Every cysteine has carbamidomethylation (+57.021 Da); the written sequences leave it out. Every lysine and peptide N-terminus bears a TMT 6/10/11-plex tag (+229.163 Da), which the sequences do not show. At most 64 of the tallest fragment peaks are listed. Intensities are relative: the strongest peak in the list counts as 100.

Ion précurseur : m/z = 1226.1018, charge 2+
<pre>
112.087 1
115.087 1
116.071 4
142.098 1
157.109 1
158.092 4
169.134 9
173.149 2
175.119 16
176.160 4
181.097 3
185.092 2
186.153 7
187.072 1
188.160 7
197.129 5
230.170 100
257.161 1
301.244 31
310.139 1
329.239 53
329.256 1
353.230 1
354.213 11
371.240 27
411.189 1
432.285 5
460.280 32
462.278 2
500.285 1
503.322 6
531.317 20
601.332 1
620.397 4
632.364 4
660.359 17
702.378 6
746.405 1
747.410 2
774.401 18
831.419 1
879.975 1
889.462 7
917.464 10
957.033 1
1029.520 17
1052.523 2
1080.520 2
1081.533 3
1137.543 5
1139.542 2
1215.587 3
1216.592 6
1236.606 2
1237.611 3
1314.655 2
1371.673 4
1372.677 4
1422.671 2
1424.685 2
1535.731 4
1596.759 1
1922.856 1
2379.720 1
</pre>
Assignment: VMAENE[Methyl]YGVGEPTETTEPVR, very likely, 90%
Formula: C102[13C]4H168N25[15N]O38S | Precursor mass error: +2.1 ppm | Intensity explained: 86% | Backbone bonds with an ion: 16 of 19 | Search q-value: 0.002 | Protein: Titin (Ttn, A2ASS6) | Location: 22730-22749
Ion assignments:
<pre>
112.087 1 "immonium R-NH3"
115.087 1 "none"
116.071 4 "none"
142.098 1 "none"
157.109 1 "y1-H2O"
158.092 4 "y1-NH3"
169.134 9 "int(PV-CO)"
173.149 2 "none"
175.119 16 "y1"
176.160 4 "none"
181.097 3 "none"
185.092 2 "none"
186.153 7 "none"
187.072 1 "int(GE)"
188.160 7 "none"
197.129 5 "int(PV)"
230.170 100 "cleaved tag"
257.161 1 "y2-NH3"
301.244 31 "a1"
310.139 1 "none"
329.239 53 "b1"
329.256 1 "none"
353.230 1 "y3-H2O"
354.213 11 "y3-NH3"
371.240 27 "y3"
411.189 1 "none"
432.285 5 "a2"
460.280 32 "b2"
462.278 2 "none"
500.285 1 "y4"
503.322 6 "a3"
531.317 20 "b3"
601.332 1 "y5"
620.397 4 "none"
632.364 4 "a4"
660.359 17 "b4"
702.378 6 "y6"
746.405 1 "a5"
747.410 2 "none"
774.401 18 "b5"
831.419 1 "y7"
879.975 1 "none"
889.462 7 "a6"
917.464 10 "b6"
957.033 1 "none"
1029.520 17 "y9"
1052.523 2 "a7"
1080.520 2 "b7"
1081.533 3 "none"
1137.543 5 "b8"
1139.542 2 "none"
1215.587 3 "y11"
1216.592 6 "none"
1236.606 2 "b9"
1237.611 3 "none"
1314.655 2 "y12"
1371.673 4 "y13"
1372.677 4 "y13 isotope"
1422.671 2 "b11"
1424.685 2 "none"
1535.731 4 "none"
1596.759 1 "none"
1922.856 1 "none"
2379.720 1 "none"
</pre>

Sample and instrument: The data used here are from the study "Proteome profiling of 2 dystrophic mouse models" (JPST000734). The sample was prepared from Mus musculus. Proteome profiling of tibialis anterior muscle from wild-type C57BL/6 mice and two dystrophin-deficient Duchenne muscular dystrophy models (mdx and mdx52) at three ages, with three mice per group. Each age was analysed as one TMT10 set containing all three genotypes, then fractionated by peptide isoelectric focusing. Recorded for this sample: strain: C57BL/6 background; material: tibialis anterior muscle; health: mixed: healthy and Duchenne muscular dystrophy models; multiplexed genotypes: wild type, mdx, mdx52 (3 mice each); fraction: IEF fraction 24. Digestion of the proteins employed trypsin. How were the spectra acquired? On Q Exactive, using HCD.